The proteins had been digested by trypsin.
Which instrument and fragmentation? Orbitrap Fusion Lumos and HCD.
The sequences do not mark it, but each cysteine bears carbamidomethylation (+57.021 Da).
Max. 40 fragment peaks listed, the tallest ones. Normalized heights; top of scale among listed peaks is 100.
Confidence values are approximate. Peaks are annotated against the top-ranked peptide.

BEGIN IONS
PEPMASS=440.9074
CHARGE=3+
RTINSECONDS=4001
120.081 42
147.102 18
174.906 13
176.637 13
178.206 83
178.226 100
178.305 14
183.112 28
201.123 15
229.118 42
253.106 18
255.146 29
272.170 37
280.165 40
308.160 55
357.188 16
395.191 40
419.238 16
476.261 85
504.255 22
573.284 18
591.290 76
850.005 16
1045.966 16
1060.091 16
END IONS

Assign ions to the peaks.
y2 at 272.170 | y3 at 419.238 | y4 at 476.261 | y5 at 591.290 | b2 at 357.188 | b3 at 504.255 | y2-NH3 at 255.146 | immonium F at 120.081

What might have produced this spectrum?
1. NK(+114.04)FLIDGFPR - 99%

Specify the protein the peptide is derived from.
UMP-CMP kinase (CMPK1, P30085), residues 87 to 96.